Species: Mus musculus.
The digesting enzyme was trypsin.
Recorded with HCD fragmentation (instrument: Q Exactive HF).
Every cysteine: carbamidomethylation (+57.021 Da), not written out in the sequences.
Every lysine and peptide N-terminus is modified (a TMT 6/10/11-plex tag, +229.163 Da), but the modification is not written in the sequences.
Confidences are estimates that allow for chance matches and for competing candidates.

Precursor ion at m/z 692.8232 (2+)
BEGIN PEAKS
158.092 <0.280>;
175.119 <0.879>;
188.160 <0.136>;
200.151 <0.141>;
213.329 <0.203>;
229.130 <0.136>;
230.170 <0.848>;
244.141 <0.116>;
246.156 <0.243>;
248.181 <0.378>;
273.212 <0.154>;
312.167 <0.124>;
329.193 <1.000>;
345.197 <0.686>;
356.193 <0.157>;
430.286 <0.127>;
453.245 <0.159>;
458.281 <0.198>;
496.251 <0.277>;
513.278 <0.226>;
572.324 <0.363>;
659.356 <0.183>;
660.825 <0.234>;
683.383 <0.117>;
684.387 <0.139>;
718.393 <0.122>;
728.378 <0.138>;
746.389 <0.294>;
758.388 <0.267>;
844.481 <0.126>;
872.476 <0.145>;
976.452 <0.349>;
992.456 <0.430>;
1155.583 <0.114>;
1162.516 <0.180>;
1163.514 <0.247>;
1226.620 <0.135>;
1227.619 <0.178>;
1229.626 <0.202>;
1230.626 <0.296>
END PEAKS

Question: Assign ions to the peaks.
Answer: 175.119 y1, 246.156 y2, 345.197 b1, 458.281 b2, 572.324 b3, 659.356 b4, 746.389 b5, 992.456 b7, 158.092 y1-NH3, 229.130 y2-NH3, 329.193 y3-CH4SO, 976.452 y9-CH4SO, 728.378 b5-H2O, 430.286 a2, 718.393 a5, 660.825 precursor-CH4SO²⁺, 230.170 intact tag

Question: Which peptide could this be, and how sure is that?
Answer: DLNSSMDM[Oxidation]AR (confidence 95%)